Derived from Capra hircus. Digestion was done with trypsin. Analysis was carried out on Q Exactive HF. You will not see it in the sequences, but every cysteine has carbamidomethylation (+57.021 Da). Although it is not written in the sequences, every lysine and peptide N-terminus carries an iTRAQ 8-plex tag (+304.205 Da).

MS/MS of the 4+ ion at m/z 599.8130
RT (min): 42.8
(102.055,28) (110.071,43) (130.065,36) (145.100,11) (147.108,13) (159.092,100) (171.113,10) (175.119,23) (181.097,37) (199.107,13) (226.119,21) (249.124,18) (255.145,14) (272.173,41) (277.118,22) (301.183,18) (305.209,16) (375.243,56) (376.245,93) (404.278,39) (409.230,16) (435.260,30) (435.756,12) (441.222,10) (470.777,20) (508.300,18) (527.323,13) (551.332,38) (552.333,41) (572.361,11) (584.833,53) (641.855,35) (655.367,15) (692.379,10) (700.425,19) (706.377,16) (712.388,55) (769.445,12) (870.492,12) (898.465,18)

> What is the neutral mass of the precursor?
M = (m/z − 1.00728) × 4 = 2395.223 Da.

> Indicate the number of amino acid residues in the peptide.
It has 18 residues.

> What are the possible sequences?
VPRPDALDNESWGFVHPR, probability 99%

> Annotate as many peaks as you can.
102.055  imm(E)
110.071  imm(H)
159.092  imm(W)
175.119  y1
255.145  y2-NH3
272.173  y2
305.209  cleaved tag
404.278  b1
409.230  y3
435.260  b5++
441.222  y7-NH3++
470.777  b6++
508.300  y4
527.323  b7++
584.833  b8++
641.855  b9++
655.367  y5
706.377  b10++
712.388  y6
898.465  y7

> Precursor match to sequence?
The error is -4.6 ppm relative to the theoretical m/z of 599.8158.

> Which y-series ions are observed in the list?
y1, y2, y3, y4, y5, y6 and y7.